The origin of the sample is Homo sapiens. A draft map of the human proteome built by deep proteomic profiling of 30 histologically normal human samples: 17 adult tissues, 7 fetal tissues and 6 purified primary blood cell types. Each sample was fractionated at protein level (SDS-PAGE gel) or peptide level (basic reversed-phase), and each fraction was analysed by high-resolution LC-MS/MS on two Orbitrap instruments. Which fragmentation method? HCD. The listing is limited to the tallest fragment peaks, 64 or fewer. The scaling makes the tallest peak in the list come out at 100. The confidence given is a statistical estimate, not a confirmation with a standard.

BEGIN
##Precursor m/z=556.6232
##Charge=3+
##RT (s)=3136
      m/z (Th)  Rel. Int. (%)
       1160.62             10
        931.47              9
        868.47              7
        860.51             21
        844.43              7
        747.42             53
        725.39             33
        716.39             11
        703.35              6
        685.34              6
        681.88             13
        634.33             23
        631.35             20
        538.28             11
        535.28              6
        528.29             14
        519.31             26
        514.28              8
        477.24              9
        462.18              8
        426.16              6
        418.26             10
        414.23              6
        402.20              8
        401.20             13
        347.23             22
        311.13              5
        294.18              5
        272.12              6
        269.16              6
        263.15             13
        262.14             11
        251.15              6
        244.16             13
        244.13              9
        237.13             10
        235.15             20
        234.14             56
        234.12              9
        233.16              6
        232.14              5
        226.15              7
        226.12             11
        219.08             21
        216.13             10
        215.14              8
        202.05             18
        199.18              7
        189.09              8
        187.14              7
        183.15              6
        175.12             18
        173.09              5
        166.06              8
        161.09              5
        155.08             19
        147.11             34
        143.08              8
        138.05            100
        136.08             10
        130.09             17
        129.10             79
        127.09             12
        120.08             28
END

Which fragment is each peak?
y1-H2O 129.10, y1-NH3 130.09, y1 147.11, b2-CH4SO 155.08, y2-H2O 216.13, b2 219.08, y2 234.14, y3 347.23, internal LDTA 401.20, internal TGDK 402.20, internal GDKI 414.23, y4 418.26, y5 519.31, y12++ 631.35, y13++ 681.88, y14-H2O++ 716.39, y14++ 725.39, y7 747.42, y8 860.51

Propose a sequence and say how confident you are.
AM[Oxidation]STTGDKILDTALSK [0.99]